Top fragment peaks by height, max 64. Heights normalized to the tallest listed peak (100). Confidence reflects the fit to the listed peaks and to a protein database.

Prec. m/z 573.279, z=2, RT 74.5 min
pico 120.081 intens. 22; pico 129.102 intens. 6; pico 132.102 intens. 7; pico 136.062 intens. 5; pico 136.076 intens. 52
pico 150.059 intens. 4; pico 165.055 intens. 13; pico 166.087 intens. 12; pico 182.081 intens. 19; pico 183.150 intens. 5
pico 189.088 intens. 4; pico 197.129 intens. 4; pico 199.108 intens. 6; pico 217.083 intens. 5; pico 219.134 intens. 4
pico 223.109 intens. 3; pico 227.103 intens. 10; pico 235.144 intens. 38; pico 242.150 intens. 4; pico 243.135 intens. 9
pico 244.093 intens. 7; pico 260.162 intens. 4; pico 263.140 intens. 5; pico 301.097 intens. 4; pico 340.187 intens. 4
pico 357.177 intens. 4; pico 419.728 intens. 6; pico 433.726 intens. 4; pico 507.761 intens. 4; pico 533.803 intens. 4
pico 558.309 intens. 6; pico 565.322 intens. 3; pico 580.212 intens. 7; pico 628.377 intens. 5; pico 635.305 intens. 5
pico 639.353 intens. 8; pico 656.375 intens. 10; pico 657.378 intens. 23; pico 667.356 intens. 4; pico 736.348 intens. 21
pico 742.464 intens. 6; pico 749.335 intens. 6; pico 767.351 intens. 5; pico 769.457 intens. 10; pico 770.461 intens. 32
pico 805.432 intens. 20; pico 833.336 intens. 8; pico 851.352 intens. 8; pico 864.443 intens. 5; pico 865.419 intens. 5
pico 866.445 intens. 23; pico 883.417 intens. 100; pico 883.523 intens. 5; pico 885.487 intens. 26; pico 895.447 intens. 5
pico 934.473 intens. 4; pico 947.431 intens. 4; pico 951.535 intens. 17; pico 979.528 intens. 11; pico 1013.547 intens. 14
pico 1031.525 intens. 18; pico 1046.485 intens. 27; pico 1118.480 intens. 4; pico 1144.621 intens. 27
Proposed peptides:
* VYFTRPMTM, 0.99
Monoisotopic mass: 1144.5409 Da | Intensity explained: 38% | Bond coverage: 7 of 8 | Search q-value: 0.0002 | Protein match: GATOR2 complex protein WDR59 (WDR59, Q6PJI9) | Protein positions: 551-559 | Observed mass: 1144.543 Da
Ions assigned: 150.059: y1 +M, 635.305: y5, 736.348: y6 +T, 883.417: y7 +F, 1046.485: y8 +Y, 263.140: b2 +VY, 667.356: b5 +FTR, 895.447: b7 +PM, 865.419: y7-H2O, 235.144: a2, 120.081: imm(F), 136.076: imm(Y)

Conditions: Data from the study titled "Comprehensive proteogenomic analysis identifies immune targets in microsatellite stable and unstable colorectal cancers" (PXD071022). organism=Homo sapiens. Conditions of this sample: material: primary tumor tissue (large intestine); clinical group: colorectal adenocarcinoma; extract: HLA class I peptides (W6/32 immunoprecipitation). The analysis was done without digesting the sample with a protease. Instrument = Orbitrap Ascend.